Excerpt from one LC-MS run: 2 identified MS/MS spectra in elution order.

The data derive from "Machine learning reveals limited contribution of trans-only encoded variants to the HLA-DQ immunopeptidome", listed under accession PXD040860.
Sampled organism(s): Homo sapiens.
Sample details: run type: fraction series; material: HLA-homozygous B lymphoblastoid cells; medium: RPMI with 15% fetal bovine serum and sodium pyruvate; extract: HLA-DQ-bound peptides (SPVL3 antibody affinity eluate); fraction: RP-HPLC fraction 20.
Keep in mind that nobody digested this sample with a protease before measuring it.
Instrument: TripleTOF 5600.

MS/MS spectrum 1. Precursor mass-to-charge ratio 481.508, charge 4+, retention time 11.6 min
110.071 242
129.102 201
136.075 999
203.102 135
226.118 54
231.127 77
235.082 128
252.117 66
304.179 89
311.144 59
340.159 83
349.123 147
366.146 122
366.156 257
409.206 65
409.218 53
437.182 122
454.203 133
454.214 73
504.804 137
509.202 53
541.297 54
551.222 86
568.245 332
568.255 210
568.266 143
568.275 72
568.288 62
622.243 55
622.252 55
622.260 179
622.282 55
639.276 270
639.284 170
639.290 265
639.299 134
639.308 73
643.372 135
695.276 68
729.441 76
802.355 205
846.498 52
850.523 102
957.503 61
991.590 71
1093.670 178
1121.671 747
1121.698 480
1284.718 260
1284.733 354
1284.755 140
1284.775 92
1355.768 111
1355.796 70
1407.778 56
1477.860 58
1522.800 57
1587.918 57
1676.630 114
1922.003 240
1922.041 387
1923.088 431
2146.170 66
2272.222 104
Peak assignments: 203.102 (y2); 340.159 (y3); 454.203 (y4); 568.245 (y5); 639.284 (y6); 802.355 (y7); 850.523 (b7); 504.804 (b9 2+); 1121.671 (b10); 1284.733 (b11); 1355.768 (b12); 437.182 (y4-NH3); 551.222 (y5-NH3); 622.260 (y6-NH3); 311.144 (y6-H2O 2+); 1093.670 (a10); 409.218 (HLAS internal); 110.071 (imm(H)); 136.075 (imm(Y))
ID: KETLKHLASLYANNHPS
Reliability: high
Competing matches: -

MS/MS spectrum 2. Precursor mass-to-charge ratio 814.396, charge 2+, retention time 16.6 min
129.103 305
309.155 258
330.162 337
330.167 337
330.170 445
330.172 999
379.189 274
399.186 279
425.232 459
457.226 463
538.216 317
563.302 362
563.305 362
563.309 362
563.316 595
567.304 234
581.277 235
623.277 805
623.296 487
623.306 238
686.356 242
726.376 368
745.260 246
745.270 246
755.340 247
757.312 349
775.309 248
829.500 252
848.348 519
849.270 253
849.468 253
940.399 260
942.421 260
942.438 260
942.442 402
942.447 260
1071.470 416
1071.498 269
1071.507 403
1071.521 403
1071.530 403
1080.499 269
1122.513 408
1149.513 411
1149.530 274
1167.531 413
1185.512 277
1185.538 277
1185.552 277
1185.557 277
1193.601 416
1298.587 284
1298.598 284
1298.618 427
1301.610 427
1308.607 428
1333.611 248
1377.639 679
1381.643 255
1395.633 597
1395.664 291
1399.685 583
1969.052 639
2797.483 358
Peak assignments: 563.305 (y5); 726.376 (y6); 942.442 (y8); 1071.498 (y9); 1185.538 (y10); 1298.618 (y11); 1399.685 (y12); 330.167 (b3); 1308.607 (b11); 1395.633 (b12); 1167.531 (y10-H2O); 1381.643 (y12-H2O); 425.232 (b4-H2O); 1377.639 (b12-H2O)
ID: LDTLNEESYKDSTL
Reliability: high
Competing matches: -